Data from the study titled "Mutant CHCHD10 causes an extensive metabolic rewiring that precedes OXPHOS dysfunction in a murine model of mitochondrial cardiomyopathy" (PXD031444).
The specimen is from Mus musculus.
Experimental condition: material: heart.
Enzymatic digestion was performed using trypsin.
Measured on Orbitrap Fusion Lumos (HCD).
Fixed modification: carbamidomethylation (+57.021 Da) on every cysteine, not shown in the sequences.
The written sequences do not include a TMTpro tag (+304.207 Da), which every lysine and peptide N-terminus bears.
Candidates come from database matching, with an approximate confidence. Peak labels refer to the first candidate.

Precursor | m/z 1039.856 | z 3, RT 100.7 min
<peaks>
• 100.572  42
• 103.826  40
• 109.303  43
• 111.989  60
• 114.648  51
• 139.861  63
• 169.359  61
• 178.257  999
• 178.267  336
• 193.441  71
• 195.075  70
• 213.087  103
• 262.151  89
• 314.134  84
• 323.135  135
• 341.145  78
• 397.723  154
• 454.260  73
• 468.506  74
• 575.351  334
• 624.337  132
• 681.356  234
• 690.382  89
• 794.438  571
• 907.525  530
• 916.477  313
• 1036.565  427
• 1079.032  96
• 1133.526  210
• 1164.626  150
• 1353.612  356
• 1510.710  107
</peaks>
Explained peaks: 262.15 -> y2 +SR | 575.35 -> y5 +SLI | 690.38 -> y6 +D | 916.48 -> y8 +PE | 1133.53 -> y10 +GC | 1353.61 -> y12 +GY | 681.36 -> b3 +DFN | 794.44 -> b4 +L | 907.53 -> b5 +L | 1036.57 -> b6 +E | 1164.63 -> b7 +Q
ID: DFNLLEQTETLGVGYGCPEDSLISR (prob. 90%)
Modified residues: only the fixed ones
Molecular formula: C129[13C]7H214N32[15N]2O47S
Bonds covered: 11 of 24
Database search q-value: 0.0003
Protein match: Laminin subunit alpha-4 (Lama4, P97927)
Location: 1206-1230